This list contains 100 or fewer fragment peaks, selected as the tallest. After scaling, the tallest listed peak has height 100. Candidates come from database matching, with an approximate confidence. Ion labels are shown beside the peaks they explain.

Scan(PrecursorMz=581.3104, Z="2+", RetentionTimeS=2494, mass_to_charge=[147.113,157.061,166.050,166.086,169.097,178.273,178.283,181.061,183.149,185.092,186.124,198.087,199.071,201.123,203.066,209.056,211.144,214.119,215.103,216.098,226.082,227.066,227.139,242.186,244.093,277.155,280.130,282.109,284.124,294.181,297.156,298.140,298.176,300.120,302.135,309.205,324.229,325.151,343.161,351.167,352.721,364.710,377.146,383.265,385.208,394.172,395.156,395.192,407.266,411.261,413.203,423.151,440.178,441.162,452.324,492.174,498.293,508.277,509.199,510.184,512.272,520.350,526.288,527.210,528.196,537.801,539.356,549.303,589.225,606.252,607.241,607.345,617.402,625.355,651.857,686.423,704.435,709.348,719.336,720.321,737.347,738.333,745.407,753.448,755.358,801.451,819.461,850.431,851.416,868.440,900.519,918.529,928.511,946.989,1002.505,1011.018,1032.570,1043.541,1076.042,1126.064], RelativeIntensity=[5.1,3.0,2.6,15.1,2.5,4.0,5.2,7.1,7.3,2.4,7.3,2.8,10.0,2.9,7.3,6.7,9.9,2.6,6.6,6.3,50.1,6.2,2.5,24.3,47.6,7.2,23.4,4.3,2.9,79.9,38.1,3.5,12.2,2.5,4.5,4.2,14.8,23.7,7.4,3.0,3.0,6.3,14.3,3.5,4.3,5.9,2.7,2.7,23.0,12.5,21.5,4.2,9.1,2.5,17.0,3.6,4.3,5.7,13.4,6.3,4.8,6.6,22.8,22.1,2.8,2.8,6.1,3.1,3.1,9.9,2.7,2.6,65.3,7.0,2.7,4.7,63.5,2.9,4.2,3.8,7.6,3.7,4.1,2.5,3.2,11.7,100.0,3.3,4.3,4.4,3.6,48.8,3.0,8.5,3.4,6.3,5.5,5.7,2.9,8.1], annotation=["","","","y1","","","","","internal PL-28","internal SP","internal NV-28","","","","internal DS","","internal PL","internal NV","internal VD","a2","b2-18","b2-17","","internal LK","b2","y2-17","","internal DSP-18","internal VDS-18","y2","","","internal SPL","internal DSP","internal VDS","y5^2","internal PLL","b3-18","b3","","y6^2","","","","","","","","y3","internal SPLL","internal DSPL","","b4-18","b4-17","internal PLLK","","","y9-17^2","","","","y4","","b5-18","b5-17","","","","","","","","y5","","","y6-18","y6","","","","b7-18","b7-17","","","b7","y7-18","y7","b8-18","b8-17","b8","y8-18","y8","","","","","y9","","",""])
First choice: ENVDSPLLKF (confidence 0.99)
Precursor mass error: -1.3 ppm
Backbone bonds with an ion: 9 of 9
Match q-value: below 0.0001
Measured neutral mass: 1160.606 Da

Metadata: The study covers Homo sapiens and Mus musculus. The sample: genotype: JMJD5 catalytically dead mutant. The enzyme used for digestion was trypsin. Acquired on Orbitrap Fusion Lumos with HCD.